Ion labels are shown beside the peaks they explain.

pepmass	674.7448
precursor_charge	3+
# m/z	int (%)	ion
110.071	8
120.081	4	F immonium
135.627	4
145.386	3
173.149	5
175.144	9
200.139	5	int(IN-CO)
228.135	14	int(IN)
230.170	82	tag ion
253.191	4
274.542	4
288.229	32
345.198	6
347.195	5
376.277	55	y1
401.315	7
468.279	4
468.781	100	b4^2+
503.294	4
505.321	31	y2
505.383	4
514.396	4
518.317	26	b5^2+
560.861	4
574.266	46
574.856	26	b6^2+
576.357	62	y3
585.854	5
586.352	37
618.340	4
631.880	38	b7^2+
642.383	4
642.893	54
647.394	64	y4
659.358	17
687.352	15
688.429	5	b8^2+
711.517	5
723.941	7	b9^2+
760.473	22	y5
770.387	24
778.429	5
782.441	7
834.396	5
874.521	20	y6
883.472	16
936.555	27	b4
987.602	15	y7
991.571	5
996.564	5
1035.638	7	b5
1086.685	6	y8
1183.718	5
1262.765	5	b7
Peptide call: (tmt)-SK(tmt)FDVINLAAEK(tmt)
P(correct): 99%
Also possible: none
Mass error: -0.2 ppm
Bonds covered: 8 of 11
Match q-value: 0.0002
Precursor neutral mass: 2021.213 Da
Termini: one end was not made by the enzyme
Order not shown by the fragments: S1-D4

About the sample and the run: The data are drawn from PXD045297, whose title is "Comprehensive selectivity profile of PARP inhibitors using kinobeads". This one is from Homo sapiens. Recorded for this sample: material: lysate mix of HEK293, K-562, HepG2 cells and placenta; method: kinobeads pull-down, TMT labelled. The protease used was trypsin.